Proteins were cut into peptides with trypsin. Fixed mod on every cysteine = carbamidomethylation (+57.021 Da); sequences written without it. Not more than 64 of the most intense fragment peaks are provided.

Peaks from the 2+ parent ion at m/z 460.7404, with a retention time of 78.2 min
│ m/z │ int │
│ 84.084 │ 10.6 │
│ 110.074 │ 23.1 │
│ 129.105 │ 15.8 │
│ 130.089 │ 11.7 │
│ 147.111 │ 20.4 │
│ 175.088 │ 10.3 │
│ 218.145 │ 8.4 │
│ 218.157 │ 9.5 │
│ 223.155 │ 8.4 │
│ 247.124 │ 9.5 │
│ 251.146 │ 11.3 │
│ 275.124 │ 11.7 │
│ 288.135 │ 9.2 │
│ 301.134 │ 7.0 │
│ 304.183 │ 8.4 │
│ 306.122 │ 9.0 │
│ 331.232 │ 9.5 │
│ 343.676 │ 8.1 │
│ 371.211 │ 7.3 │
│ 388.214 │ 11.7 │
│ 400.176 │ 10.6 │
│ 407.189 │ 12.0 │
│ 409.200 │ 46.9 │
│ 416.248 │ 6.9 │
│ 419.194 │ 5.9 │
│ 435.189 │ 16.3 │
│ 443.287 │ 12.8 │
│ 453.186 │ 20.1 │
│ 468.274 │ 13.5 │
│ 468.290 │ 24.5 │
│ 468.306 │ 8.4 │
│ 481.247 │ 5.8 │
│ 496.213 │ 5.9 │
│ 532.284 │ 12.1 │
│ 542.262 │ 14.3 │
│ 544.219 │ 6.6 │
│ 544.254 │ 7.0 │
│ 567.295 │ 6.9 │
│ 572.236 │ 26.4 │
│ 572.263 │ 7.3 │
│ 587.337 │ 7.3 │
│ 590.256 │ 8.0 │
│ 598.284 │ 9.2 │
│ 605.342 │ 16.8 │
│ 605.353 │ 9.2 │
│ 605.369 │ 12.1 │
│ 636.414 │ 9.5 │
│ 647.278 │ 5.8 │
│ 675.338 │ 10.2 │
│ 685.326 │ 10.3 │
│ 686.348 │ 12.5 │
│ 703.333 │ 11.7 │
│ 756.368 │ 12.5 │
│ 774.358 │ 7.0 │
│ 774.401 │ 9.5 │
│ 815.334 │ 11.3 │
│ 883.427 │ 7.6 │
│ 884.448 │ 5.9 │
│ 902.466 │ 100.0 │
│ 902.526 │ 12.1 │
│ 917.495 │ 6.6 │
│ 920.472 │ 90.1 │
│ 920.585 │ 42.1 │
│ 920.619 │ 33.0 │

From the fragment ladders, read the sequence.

The precursor has m/z 460.7404 and charge 2+, which gives a neutral mass of 919.466 Da.

y series (read from the C-terminus; start 19.018, water plus a proton):
y1 147.111: +128.093 = K
y3 331.232: +184.121 = a gap consistent with A + L/I
y4 468.290: +137.058 = H
y5 605.353: +137.063 = H
Interval from the last y ion to the full peptide (MH+): 315.12 = a gap consistent with E + W

Reading from the N-terminal end, the b series starts at a proton (1.007):
b ion 453.186: +452.179 = a gap, left open
b ion 590.256: +137.070 = H
b ion 703.333: +113.077 = L/I
b ion 774.358: +71.025 = A
From the last b ion to the whole peptide (MH+, less water): 128.10 = K

Partial sequence: [gap 315.12]HHLAK. Mass does not tell L from I, so L stands for either.

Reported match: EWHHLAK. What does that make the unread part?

EW weighs 315.122, for the gap of 315.12.
Whole peptide: calculated 919.466 Da, measured 919.466.

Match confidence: 0.95
Annotation: 147.111 = y1 +K; 331.232 = y3 +LA; 468.290 = y4 +H; 605.353 = y5 +H; 453.186 = b3 +EWH; 590.256 = b4 +H; 703.333 = b5 +L; 774.358 = b6 +A; 130.089 = y1-17; 774.401 = y6-17; 572.236 = b4-18; 685.326 = b5-18; 756.368 = b6-18; 288.135 = a2; 675.338 = a5; 920.472 = precursor; 110.074 = immonium H